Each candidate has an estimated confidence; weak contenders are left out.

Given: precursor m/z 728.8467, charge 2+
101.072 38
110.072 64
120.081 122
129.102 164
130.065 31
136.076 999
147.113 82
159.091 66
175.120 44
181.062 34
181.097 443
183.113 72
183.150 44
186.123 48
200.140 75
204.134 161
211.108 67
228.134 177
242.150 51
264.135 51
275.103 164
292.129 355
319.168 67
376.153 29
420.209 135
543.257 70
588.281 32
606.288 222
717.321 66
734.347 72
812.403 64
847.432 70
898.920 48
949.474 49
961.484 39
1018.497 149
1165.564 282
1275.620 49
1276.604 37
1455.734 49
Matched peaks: 136.076 = immonium Y, 292.129 = b(2), 1165.564 = y(10), 606.288 = y(5), 228.134 = NL internal, 129.102 = y(1)-H2O, 275.103 = b(2)-NH3, 204.134 = y(2), 1018.497 = y(9), 420.209 = y(4), 120.081 = immonium F, 147.113 = y(1), 200.140 = NL-CO internal, 734.347 = y(6), 847.432 = y(7), 717.321 = y(6)-NH3, 159.091 = immonium W, 264.135 = a(2), 242.150 = LQ internal, 1275.620 = y(11)-H2O, 186.123 = y(2)-H2O, 101.072 = immonium Q, 1276.604 = y(11)-NH3, 588.281 = y(5)-H2O
Likeliest peptide: YQFGNLQWTDGK - 99%
Molecular formula: C67H93N17O20
Theoretical neutral mass: 1455.6783 Da
Share of listed intensity explained: 75%
Backbone bonds with an ion: 8 of 11
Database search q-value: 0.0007
Protein: Putative tripeptidyl-peptidase II (11436744, G7KU92)
Order not fixed by the main ion series: Y1-Q2, G4-N5, T9-D10

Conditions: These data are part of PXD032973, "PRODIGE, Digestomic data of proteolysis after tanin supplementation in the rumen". Source species: Medicago x varia. The study examines how tannin supplementation affects the fate of dietary alfalfa protein along the ruminant digestive tract, using a dynamic in vitro digester under controlled conditions. Peptides and proteins released during digestion were identified by high-resolution LC-MS/MS with label-free quantitation. Peptides from in vitro digestion extracted as in published meat-digestion protocol; identification by high-resolution LC-MS/MS (LTQ Orbitrap Velos, Q Exactive HF), label-free quantitation of peptidomic and proteomic data. Proteolytic enzyme: trypsin.